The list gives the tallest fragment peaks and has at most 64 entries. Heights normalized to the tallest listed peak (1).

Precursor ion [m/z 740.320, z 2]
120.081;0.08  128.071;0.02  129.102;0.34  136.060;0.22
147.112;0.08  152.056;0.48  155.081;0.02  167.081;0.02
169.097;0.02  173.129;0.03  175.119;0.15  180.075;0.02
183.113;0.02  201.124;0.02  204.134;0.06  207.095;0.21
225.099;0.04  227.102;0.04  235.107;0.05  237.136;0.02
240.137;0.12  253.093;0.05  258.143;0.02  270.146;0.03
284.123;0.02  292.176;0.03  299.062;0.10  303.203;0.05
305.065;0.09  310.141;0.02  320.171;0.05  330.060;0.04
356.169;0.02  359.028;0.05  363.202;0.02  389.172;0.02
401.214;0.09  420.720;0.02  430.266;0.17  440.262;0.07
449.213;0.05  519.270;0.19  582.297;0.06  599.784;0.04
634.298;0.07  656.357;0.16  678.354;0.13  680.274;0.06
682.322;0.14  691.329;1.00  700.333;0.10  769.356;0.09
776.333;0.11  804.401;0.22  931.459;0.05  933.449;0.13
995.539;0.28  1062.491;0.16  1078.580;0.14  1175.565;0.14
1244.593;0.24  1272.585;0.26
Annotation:
- y1, 175.12
- y4, 519.27
- y5, 634.30
- y7, 804.40
- y8, 933.45
- y9, 1062.49
- y10, 1175.57
- b2, 305.07
- y11-98, 1244.59
- b3-98, 320.17
- b4-98, 449.21
- precursor-98^2, 691.33
Likeliest peptide: HS(ph)LEEGLDMVNR - firm
PTMs: phosphorylation on S2
Theoretical neutral mass: 1478.6225 Da
Cleavages seen: 7 of 11
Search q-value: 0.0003
Precursor neutral mass: 1478.625 Da

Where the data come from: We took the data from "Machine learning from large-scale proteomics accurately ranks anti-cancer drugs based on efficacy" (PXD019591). The material is from Homo sapiens. Recorded for this sample: material: cancer cell line. The protein sample was treated with trypsin for digestion. Instrument: Q Exactive Plus.